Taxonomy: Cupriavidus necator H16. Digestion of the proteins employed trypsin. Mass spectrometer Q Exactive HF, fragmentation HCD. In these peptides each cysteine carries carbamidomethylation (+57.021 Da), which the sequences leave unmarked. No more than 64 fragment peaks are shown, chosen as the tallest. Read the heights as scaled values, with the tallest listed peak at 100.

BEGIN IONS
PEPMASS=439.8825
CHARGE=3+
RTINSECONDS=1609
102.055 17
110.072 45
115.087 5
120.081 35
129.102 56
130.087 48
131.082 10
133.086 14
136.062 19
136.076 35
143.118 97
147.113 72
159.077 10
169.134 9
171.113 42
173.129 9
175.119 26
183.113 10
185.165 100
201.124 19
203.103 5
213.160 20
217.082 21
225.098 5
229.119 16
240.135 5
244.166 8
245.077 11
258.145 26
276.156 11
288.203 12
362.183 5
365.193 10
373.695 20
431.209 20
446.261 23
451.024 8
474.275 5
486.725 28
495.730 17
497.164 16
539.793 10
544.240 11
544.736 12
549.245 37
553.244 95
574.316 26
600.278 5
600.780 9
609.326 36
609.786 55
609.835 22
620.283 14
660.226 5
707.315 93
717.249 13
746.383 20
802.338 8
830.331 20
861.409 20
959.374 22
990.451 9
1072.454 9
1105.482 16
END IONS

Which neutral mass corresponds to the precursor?
Result 1316.626 Da; calc: (m/z − 1.00728) × 3.

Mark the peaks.
y1 147.113, y2 276.156, y4 446.261, y5 609.326, y6 746.383, y6^2 373.695, y7 861.409, y7^2 431.209, y8 990.451, y8^2 495.730, y9 1105.482, y9^2 553.244, y10^2 609.786, b2 213.160, y1-H2O 129.102, y1-NH3 130.087, y2-H2O 258.145, y8-H2O^2 486.725, y9-H2O^2 544.240, y9-NH3^2 544.736, y10-H2O^2 600.780, a2 185.165, internal-GL-CO 143.118, internal-GL 171.113, internal-LD-CO 201.124, internal-DE-CO 217.082, internal-LD 229.119, internal-DE 245.077, internal-DEDH 497.164, imm. E 102.055, imm. H 110.072, imm. Y 136.076

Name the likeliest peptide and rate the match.
VLDEDHYGLEK (confidence 99%)

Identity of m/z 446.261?
m/z 446.261 is due to y4, that is, the last 4 residues (GLEK), charge 1+.